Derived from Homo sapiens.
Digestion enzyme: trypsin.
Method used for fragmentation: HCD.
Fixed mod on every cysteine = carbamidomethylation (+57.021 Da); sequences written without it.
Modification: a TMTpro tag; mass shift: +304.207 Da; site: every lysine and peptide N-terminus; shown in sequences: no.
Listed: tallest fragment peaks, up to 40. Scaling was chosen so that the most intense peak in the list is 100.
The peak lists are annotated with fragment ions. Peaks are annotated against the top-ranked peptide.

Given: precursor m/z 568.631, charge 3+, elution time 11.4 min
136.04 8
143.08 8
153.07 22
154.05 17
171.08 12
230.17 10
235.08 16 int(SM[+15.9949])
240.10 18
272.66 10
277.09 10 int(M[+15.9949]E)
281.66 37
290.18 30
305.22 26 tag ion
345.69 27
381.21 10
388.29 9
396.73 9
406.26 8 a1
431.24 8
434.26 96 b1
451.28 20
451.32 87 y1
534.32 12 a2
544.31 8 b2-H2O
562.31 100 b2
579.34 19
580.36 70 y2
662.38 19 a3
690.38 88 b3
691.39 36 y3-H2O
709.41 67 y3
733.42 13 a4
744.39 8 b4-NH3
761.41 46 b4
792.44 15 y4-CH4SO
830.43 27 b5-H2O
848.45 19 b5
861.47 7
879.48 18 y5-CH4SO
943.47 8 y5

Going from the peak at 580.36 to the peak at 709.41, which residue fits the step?
The peaks are 129.05 apart, matching glutamate (E) with residue mass 129.04.

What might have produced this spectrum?
EQQASM[+15.9949]EEK
Chance of being right: 0.99
Also possible: none

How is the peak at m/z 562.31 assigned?
The ion at m/z 562.31 is b2, corresponding to the first 2 residues (EQ), charge 1+.